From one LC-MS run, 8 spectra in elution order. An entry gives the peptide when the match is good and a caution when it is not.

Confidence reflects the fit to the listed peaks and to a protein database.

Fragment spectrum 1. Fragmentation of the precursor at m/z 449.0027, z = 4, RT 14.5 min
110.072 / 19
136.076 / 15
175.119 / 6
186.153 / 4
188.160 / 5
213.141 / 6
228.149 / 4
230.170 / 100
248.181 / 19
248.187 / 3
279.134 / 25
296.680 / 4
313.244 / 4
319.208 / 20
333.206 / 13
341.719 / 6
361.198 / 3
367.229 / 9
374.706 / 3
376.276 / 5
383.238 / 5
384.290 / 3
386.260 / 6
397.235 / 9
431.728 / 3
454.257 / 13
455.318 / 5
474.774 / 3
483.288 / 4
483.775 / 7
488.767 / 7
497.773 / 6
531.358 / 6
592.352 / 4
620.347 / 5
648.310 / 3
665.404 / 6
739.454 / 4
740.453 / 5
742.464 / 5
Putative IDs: {"(tmt)-R(me2)GGHQNSYK(tmt)PY": "80%"}
Interpreted peaks: 279.13 -> y2 | 665.40 -> b4 | 333.21 -> b4(2+) | 397.24 -> b5(2+) | 454.26 -> b6(2+) | 497.77 -> b7(2+) | 488.77 -> b7-18(2+) | 110.07 -> imm H | 136.08 -> imm Y | 230.17 -> intact tag

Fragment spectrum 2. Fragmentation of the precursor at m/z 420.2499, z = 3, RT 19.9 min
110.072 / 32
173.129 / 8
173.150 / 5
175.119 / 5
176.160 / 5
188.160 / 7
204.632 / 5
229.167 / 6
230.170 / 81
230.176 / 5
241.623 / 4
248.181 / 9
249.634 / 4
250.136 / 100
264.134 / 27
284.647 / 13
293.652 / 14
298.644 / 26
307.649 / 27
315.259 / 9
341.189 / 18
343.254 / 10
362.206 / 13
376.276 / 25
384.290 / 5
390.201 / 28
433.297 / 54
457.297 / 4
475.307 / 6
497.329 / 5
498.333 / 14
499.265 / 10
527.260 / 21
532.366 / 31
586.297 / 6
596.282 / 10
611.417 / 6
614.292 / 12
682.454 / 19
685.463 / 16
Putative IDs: {"(tmt)-C(cam)HSLVGK(tmt)": "99%"}
Theoretical neutral mass: 1257.7269 Da
Share of listed intensity explained: 57%
Protein's organism: Homo sapiens
Interpreted peaks: 376.28 -> y1 | 433.30 -> y2 | 532.37 -> y3 | 390.20 -> b1 | 527.26 -> b2 | 264.13 -> b2(2+) | 614.29 -> b3 | 307.65 -> b3(2+) | 596.28 -> b3-18 | 298.64 -> b3-18(2+) | 362.21 -> a1 | 499.27 -> a2 | 586.30 -> a3 | 110.07 -> imm H | 230.17 -> intact tag

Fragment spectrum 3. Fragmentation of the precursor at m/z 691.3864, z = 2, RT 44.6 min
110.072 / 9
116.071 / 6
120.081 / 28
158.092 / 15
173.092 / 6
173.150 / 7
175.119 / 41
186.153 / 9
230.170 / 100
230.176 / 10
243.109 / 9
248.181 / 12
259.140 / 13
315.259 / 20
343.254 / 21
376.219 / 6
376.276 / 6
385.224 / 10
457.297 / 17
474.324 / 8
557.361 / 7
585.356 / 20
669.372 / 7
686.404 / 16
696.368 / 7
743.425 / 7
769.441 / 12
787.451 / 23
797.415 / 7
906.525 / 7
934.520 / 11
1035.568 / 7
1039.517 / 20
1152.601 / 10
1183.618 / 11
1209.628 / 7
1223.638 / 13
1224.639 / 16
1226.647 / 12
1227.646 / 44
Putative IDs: {"(tmt)-LNQTTFTATR": "99%"}
Theoretical neutral mass: 1380.7564 Da
Share of listed intensity explained: 67%
Protein's organism: Homo sapiens
Interpreted peaks: 175.12 -> y1 | 696.37 -> y6 | 797.42 -> y7 | 1039.52 -> y9 | 343.25 -> b1 | 457.30 -> b2 | 585.36 -> b3 | 686.40 -> b4 | 787.45 -> b5 | 934.52 -> b6 | 1035.57 -> b7 | 158.09 -> y1-17 | 259.14 -> y2-17 | 669.37 -> b4-17 | 769.44 -> b5-18 | 315.26 -> a1 | 557.36 -> a3 | 906.53 -> a6 | 173.09 -> int. TA | 243.11 -> int. NQ | 120.08 -> imm F | 230.17 -> intact tag

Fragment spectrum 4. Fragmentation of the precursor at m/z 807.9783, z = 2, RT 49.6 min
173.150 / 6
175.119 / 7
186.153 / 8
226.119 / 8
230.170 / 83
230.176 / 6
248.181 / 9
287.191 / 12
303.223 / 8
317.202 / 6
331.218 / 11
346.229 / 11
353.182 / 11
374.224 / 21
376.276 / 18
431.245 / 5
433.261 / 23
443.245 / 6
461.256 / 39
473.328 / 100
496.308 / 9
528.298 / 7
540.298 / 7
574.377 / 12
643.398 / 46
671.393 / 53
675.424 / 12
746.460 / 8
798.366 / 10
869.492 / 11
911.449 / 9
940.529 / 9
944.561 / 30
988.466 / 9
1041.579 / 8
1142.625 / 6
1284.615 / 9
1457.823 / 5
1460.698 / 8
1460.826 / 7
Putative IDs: {"(tmt)-GSSPLPTATTPK(tmt)": "99%"}
Theoretical neutral mass: 1613.9394 Da
Share of listed intensity explained: 76%
Protein's organism: Homo sapiens
Interpreted peaks: 376.28 -> y1 | 473.33 -> y2 | 574.38 -> y3 | 675.42 -> y4 | 746.46 -> y5 | 944.56 -> y7 | 287.19 -> b1 | 374.22 -> b2 | 461.26 -> b3 | 671.39 -> b5 | 869.49 -> b7 | 940.53 -> b8 | 1041.58 -> b9 | 1142.63 -> b10 | 443.25 -> b3-18 | 540.30 -> b4-18 | 346.23 -> a2 | 433.26 -> a3 | 643.40 -> a5 | 230.17 -> intact tag

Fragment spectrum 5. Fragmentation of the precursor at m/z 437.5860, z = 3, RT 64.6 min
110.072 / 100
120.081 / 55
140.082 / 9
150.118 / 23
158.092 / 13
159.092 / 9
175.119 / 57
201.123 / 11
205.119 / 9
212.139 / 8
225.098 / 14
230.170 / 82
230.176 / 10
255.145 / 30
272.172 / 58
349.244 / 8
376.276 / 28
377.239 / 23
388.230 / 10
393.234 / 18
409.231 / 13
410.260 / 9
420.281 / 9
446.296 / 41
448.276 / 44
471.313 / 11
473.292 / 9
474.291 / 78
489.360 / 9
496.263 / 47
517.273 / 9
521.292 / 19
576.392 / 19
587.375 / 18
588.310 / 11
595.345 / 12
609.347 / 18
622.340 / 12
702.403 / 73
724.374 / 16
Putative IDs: {"(tmt)-PFLDLSHPR": "99%"}
Theoretical neutral mass: 1309.7346 Da
Share of listed intensity explained: 70%
Protein's organism: Homo sapiens
Interpreted peaks: 175.12 -> y1 | 272.17 -> y2 | 409.23 -> y3 | 205.12 -> y3(2+) | 496.26 -> y4 | 609.35 -> y5 | 724.37 -> y6 | 474.29 -> b2 | 587.38 -> b3 | 702.40 -> b4 | 158.09 -> y1-17 | 255.15 -> y2-17 | 446.30 -> a2 | 201.12 -> int. LS | 225.10 -> int. SH | 110.07 -> imm H | 120.08 -> imm F | 230.17 -> intact tag

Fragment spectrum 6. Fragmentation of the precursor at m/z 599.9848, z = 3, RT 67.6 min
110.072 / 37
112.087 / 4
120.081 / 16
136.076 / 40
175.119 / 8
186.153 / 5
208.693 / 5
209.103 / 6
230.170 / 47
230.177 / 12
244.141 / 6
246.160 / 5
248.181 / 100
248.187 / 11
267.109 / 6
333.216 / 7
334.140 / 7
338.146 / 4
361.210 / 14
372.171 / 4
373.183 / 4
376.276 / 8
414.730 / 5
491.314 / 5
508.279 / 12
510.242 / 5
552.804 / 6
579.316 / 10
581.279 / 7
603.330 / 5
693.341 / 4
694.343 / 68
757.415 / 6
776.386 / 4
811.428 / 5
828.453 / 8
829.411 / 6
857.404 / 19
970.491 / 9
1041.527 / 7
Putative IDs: {"(tmt)-MFADDLHNLNK(tmt) plus a sodium ion in place of a proton (+21.982 Da), site not determined": "90%"}
Protein's organism: Homo sapiens
Interpreted peaks: 376.28 -> y1 | 552.80 -> y7(2+) | 361.21 -> b1 | 508.28 -> b2 | 579.32 -> b3 | 694.34 -> b4 | 333.22 -> a1 | 334.14 -> int. FAD | 110.07 -> imm H | 120.08 -> imm F | 230.17 -> intact tag

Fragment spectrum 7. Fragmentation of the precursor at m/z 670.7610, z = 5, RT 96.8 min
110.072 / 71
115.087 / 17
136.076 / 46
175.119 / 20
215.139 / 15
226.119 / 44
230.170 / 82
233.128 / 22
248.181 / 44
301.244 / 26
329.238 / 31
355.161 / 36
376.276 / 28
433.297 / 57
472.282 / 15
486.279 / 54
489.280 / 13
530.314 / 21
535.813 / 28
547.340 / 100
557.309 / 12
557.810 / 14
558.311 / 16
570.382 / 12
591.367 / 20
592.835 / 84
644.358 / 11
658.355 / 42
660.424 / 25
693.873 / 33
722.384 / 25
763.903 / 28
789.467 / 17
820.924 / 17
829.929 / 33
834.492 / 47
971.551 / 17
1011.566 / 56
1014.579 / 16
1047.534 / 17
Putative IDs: {"(tmt)-IVQTYHVNMAGTNPYTTITPQEINGK(tmt) picked at isotope +1": "98%"}
Theoretical neutral mass: 3347.7590 Da
Share of listed intensity explained: 76%
Protein's organism: Homo sapiens
Interpreted peaks: 376.28 -> y1 | 433.30 -> y2 | 547.34 -> y3 | 660.42 -> y4 | 789.47 -> y5 | 1014.58 -> y7 | 558.31 -> y8(2+) | 570.38 -> b3 | 834.49 -> b5 | 971.55 -> b6 | 486.28 -> b6(2+) | 535.81 -> b7(2+) | 592.84 -> b8(2+) | 658.36 -> b9(2+) | 693.87 -> b10(2+) | 722.38 -> b11(2+) | 829.93 -> b13(2+) | 530.31 -> y3-17 | 763.90 -> b12-18(2+) | 820.92 -> b13-18(2+) | 215.14 -> int. TI | 226.12 -> int. PQ | 355.16 -> int. PQE | 110.07 -> imm H | 136.08 -> imm Y | 230.17 -> intact tag

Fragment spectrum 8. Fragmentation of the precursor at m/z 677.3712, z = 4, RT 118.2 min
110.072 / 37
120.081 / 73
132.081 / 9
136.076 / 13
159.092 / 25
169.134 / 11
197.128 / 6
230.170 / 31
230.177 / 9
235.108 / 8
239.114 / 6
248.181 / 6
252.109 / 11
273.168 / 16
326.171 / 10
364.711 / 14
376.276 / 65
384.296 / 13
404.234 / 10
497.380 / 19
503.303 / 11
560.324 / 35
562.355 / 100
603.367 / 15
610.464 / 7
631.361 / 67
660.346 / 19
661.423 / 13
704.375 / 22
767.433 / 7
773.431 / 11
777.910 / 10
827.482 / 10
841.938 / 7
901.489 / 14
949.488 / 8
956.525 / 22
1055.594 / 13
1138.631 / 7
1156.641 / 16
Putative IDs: {"(tmt)-SSVGAPVEVTHNFQVDFVWK(tmt) picked at isotope +2": "99%"}
Theoretical neutral mass: 2703.4426 Da
Share of listed intensity explained: 81%
Protein's organism: Homo sapiens
Interpreted peaks: 376.28 -> y1 | 562.36 -> y2 | 661.42 -> y3 | 404.23 -> b2 | 503.30 -> b3 | 560.32 -> b4 | 631.36 -> b5 | 827.48 -> b7 | 956.53 -> b8 | 1055.59 -> b9 | 1156.64 -> b10 | 704.38 -> b12(2+) | 777.91 -> b13(2+) | 841.94 -> b14(2+) | 273.17 -> y2-17(2+) | 1138.63 -> b10-18 | 603.37 -> a5 | 169.13 -> int. PV-28 | 197.13 -> int. PV | 239.11 -> int. TH | 252.11 -> int. HN | 326.17 -> int. PVE | 110.07 -> imm H | 120.08 -> imm F | 159.09 -> imm W | 230.17 -> intact tag

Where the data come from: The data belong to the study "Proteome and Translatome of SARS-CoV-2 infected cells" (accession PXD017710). This one is from Homo sapiens. Conditions of this sample: run type: fraction series; material: cells; fraction: 6. Protein cleavage by trypsin. The measurements used Q Exactive HF as the mass spectrometer and HCD for fragmentation.